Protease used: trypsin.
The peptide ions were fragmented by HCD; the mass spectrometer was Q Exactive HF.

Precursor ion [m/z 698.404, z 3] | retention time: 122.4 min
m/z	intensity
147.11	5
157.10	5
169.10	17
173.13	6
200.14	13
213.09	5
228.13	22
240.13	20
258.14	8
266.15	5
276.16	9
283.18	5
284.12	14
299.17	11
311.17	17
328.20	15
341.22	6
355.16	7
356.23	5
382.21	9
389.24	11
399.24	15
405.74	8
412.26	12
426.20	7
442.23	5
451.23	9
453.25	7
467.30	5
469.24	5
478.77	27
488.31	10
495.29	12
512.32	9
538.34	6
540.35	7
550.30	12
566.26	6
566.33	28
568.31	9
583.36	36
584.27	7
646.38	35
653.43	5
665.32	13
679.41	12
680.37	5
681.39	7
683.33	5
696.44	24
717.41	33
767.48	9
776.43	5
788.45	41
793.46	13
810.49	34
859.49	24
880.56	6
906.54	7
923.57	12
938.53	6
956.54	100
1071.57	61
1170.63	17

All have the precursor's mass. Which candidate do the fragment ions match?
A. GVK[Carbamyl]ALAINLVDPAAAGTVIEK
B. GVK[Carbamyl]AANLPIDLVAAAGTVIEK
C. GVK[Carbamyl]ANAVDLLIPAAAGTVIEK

Choice A, GVK[Carbamyl]ALAINLVDPAAAGTVIEK. Matched fragment ions of the b and y series: 21 for A, 11 for B and 13 for C.

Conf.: 85%
Explained peaks: 147.11 y1+ | 157.10 b2+ | 169.10 internal-PA | 200.14 internal-IN-CO | 213.09 internal-DP | 228.13 internal-IN | 240.13 internal-PAA | 258.14 y2-H2O+ | 276.16 y2+ | 283.18 b6-H2O++ | 284.12 internal-DPA | 299.17 internal-AIN | 311.17 b3-NH3+ | 328.20 b3+ | 341.22 internal-INL | 355.16 internal-DPAA | 356.23 internal-K[Carbamyl]AL | 382.21 b4-NH3+ | 389.24 y3+ | 399.24 b4+ | 405.74 b8++ | 412.26 internal-LAIN | 442.23 internal-NLVD | 469.24 internal-PAAAGT | 478.77 y10++ | 488.31 y4+ | 495.29 b5-NH3+ | 512.32 b5+ | 566.33 b6-NH3+ | 583.36 b6+ | 646.38 y6+ | 679.41 b7-NH3+ | 696.44 b7+ | 717.41 y7+ | 788.45 y8+ | 793.46 b8-NH3+ | 810.49 b8+ | 859.49 y9+ | 906.54 b9-NH3+ | 923.57 b9+ | 938.53 y10-H2O+ | 956.54 y10+ | 1071.57 y11+ | 1170.63 y12+